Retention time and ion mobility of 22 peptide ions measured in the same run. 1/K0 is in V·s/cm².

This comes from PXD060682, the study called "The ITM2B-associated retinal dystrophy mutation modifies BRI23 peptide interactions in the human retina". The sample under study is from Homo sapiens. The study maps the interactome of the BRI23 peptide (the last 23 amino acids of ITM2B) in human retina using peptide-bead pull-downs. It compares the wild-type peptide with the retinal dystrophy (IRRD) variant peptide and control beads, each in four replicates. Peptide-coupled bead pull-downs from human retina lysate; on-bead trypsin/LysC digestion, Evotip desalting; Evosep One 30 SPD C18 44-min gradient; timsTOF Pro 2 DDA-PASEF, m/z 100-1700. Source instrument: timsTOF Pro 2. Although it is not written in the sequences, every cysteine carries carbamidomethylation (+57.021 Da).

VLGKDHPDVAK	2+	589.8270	6.7	0.919
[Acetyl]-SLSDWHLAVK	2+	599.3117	34.4	0.933
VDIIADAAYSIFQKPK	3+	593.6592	40.3	0.930
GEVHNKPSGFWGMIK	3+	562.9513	27.2	0.838
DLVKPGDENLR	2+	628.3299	13.9	0.930
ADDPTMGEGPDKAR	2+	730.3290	8.2	0.968
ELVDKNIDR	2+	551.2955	9.6	0.890
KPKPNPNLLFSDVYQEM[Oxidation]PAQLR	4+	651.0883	37.3	0.900
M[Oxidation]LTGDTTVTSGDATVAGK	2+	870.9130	17.0	1.089
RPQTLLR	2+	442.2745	9.1	0.799
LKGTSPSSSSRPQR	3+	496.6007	4.8	0.810
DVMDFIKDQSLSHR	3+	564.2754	33.6	0.821
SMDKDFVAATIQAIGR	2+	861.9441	37.8	1.109
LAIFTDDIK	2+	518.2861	31.1	0.872
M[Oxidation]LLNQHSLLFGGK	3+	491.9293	29.0	0.859
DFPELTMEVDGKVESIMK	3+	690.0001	40.5	0.936
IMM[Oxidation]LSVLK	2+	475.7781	32.8	0.836
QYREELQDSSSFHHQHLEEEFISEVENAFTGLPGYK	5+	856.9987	42.2	1.057
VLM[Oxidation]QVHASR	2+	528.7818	6.9	0.867
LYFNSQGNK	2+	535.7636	14.1	0.862
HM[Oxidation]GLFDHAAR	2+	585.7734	14.0	0.946
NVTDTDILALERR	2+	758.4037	28.2	1.070